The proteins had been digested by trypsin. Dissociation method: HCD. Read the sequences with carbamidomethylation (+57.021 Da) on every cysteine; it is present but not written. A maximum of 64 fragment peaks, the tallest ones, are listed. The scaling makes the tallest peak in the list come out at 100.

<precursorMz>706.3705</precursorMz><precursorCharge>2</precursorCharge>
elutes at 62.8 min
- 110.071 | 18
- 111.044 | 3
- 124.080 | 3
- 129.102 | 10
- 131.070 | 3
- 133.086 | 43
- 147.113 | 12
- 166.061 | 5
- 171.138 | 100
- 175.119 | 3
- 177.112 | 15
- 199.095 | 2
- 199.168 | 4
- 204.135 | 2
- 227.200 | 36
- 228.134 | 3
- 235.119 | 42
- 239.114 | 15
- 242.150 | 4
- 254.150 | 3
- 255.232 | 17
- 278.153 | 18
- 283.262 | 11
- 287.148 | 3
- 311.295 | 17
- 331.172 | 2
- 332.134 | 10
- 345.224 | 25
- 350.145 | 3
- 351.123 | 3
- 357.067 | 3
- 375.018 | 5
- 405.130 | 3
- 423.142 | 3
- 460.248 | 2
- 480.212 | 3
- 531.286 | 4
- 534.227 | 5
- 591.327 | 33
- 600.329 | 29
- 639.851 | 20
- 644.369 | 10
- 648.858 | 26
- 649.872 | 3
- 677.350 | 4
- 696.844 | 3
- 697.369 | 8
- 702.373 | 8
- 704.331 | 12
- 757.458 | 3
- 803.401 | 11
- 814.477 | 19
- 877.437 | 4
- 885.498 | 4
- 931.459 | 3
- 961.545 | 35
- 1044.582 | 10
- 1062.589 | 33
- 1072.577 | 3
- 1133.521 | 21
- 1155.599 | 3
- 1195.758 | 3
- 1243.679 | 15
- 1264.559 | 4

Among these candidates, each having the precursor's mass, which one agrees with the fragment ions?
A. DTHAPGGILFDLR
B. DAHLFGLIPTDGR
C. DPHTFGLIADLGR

C = DPHTFGLIADLGR. b and y ions matched in the spectrum: 2 for A, 2 for B and 12 for C.

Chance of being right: 0.99
Assignments:
  110.071 immonium H
  175.119 y1
  332.134 b3-H2O
  345.224 y3
  350.145 b3
  460.248 y4
  531.286 y5
  591.327 y11-H2O++
  600.329 y11++
  639.851 y12-H2O++
  644.369 y6
  648.858 y12++
  697.369 prec-H2O++
  757.458 y7
  814.477 y8
  961.545 y9
  1044.582 y10-H2O
  1062.589 y10